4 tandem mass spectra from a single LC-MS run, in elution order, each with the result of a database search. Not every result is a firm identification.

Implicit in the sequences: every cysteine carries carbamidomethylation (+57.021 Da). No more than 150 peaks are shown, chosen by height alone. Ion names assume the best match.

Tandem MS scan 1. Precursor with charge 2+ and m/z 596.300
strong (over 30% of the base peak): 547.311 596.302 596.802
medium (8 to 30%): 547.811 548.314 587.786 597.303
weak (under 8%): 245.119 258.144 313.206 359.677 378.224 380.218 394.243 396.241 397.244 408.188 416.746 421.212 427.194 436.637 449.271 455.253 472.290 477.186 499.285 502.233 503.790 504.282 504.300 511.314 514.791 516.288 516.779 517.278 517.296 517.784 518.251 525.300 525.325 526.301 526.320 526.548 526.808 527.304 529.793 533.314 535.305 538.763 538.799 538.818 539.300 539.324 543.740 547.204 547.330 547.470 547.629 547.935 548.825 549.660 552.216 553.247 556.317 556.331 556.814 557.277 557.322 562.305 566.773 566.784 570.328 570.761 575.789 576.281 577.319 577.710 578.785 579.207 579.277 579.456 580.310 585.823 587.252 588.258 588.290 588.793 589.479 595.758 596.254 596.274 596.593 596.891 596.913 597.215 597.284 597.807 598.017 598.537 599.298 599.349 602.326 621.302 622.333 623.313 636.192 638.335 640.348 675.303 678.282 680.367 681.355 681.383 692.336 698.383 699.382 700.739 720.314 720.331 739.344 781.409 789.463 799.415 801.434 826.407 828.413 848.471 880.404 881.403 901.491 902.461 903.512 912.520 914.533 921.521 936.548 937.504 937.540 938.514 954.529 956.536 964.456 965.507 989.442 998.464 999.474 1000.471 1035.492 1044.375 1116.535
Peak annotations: 472.290 (y(4)), 698.383 (y(6) +PE), 1035.492 (y(8) +RT(+79.97)), 518.251 (y(8)^2+), 313.206 (b(2) +RR), 720.314 (b(5) +T(+79.97)PE), 245.119 (y(2)-17), 455.253 (y(4)-17), 680.367 (y(6)-18), 681.355 (y(6)-17), 781.409 (y(7)-98), 937.504 (y(8)-98), 396.241 (b(3)-98), 477.186 (b(3)-17), 622.333 (b(5)-98), 416.746 (b(7)-98^2+), 999.474 (b(8)-18), 547.311 (parent-98^2+), 587.786 (parent-17^2+), 596.302 (parent^2+), 397.244 (b(3)-98 iso1), 588.290 (parent-17^2+ iso1), 588.793 (parent-17^2+ iso2), 596.802 (parent^2+ iso1), 699.382 (y(6) iso1), 938.514 (y(8)-98 iso1), 1000.471 (b(8)-18 iso1)
Best candidate: RRT(+79.97)PEPLSR [0.98]
Elemental formula: C46H83N18O17P
Taxon: Homo sapiens
Precursor neutral mass: 1190.585 Da

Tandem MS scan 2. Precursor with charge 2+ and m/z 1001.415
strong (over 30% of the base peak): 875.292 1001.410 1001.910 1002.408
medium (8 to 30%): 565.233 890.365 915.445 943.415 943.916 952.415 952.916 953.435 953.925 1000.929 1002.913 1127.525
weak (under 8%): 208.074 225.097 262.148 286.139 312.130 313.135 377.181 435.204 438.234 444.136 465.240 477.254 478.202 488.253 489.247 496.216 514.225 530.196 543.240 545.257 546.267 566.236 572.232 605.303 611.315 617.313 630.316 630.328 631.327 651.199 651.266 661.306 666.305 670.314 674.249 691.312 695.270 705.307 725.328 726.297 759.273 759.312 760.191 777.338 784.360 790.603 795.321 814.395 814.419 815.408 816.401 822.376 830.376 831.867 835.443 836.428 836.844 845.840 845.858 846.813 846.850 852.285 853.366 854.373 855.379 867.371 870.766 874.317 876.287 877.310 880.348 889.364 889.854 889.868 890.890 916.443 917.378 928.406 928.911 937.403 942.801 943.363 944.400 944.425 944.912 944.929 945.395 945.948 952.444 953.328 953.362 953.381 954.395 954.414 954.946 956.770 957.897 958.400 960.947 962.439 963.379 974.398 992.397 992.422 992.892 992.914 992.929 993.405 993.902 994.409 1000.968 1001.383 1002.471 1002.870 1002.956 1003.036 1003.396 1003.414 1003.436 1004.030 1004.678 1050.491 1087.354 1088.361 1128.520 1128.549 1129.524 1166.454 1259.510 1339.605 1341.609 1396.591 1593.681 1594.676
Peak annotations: 262.148 (y(2) +SR), 377.181 (y(3) +D), 630.328 (y(6) +PVG), 814.395 (y(8) +PS), 915.445 (y(9) +T), 1127.525 (y(11) +PD), 1339.605 (y(13) +PD), 670.314 (y(13)^2+), 845.858 (y(16)^2+ +PSS(+79.97)), 889.364 (y(17)^2+ +S), 957.897 (y(18)^2+ +H), 225.097 (b(2) +SH), 312.130 (b(3) +S), 496.216 (b(5) +PS), 875.292 (b(8) +S(+79.97)PD), 1087.354 (b(10) +PD), 661.306 (y(13)-18^2+), 836.844 (y(16)-18^2+), 880.348 (y(17)-18^2+), 478.202 (b(5)-18), 565.233 (b(6)-98), 952.415 (parent-98^2+), 992.422 (parent-18^2+), 992.892 (parent-17^2+), 1001.410 (parent^2+), 286.139 (TPS internal), 438.234 (PSPVG internal), 566.236 (b(6)-98 iso1), 889.868 (y(17)^2+ iso1), 916.443 (y(9) iso1), 952.916 (parent-98^2+ iso1), 958.400 (y(18)^2+ iso1), 992.929 (parent-18^2+ iso1), 1001.910 (parent^2+ iso1), 1002.408 (parent^2+ iso2), 1002.913 (parent^2+ iso3), 1128.520 (y(11) iso1)
Best candidate: SHSPSS(+79.97)PDPDTPSPVGDSR [0.95]
Elemental formula: C78H121N24O36P
Taxon: Homo sapiens
Precursor neutral mass: 2000.815 Da

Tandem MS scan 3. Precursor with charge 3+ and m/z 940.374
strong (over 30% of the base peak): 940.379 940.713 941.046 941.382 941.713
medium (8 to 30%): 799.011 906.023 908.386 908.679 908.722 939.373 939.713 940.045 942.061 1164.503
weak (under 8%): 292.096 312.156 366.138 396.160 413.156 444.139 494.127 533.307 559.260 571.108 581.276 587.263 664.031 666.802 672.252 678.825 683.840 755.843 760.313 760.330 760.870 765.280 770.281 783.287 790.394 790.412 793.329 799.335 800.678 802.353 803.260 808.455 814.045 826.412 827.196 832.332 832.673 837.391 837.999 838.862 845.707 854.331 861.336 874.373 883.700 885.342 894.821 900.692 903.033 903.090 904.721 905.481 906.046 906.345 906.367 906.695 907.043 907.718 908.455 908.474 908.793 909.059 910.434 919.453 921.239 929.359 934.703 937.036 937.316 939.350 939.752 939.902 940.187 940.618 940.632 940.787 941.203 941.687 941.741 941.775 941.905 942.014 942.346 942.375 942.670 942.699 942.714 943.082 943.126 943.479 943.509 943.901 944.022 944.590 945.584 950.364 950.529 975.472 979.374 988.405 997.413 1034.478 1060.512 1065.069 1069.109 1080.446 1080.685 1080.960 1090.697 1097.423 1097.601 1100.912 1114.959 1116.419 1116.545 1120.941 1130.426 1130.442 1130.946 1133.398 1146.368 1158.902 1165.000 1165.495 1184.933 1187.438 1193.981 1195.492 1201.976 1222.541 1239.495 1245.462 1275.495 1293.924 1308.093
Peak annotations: 533.307 (y(5)), 790.412 (y(8) +GAE), 919.453 (y(9) +E), 581.276 (y(11)^2+ +QN), 837.391 (y(16)^2+), 1114.959 (y(20)^2+), 494.127 (b(3) +YYS(+79.97)), 1146.368 (b(8)), 1187.438 (b(20)^2+), 396.160 (b(3)-98), 907.718 (parent-98^3+), 934.703 (parent-17^3+), 940.379 (parent^3+), 940.713 (parent^3+ iso1), 941.046 (parent^3+ iso2), 941.382 (parent^3+ iso3)
Best candidate: YYS(+79.97)PCEEHPAETNQNEGAESGTIR [0.75]; or YY(+79.97)SPCEEHPAETNQNEGAESGTIR [0.15]
Taxon: Homo sapiens
Precursor neutral mass: 2818.100 Da

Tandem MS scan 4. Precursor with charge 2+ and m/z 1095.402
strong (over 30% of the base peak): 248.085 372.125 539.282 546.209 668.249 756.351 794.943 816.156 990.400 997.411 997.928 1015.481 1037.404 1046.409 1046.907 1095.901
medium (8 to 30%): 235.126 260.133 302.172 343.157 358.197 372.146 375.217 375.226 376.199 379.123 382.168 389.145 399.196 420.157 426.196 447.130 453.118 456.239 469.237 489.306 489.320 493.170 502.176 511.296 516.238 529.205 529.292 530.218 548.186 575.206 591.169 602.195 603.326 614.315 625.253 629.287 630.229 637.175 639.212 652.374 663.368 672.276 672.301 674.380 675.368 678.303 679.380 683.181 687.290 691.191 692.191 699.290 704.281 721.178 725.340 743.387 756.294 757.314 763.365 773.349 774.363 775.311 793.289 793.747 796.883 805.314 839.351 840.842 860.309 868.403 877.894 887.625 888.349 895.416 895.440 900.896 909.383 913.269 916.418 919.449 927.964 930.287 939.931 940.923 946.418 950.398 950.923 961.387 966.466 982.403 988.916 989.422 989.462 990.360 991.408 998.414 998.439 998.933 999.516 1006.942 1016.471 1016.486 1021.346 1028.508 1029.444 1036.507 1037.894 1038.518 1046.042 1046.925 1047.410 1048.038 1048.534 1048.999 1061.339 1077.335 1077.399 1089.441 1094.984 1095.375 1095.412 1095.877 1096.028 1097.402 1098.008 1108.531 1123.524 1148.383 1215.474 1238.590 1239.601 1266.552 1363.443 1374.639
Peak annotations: 375.217 (y(3) +DLK), 603.326 (y(5) +DI), 674.380 (y(6) +A), 1015.481 (y(9) +PED), 1374.639 (y(12) +PDF), 756.351 (y(13)^2+ +H), 816.156 (b(7)), 358.197 (y(3)-17), 888.349 (y(15)-18^2+), 988.916 (y(18)-98^2+), 1077.335 (b(10)-98), 1046.409 (parent-98^2+), 989.422 (y(18)-98^2+ iso1), 1016.486 (y(9) iso1), 1046.907 (parent-98^2+ iso1), 1047.410 (parent-98^2+ iso2)
Best candidate: DGS(+79.97)GDS(+79.97)HPDFPEDADIDLK [0.90]
Elemental formula: C85H126N22O42P2
Taxon: Homo sapiens
Precursor neutral mass: 2188.789 Da

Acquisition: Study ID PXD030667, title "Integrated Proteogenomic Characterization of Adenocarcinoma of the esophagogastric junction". Source organism: Homo sapiens. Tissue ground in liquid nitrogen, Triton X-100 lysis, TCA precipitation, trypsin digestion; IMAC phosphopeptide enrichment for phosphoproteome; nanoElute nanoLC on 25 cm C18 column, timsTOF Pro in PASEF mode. The sample was digested using trypsin.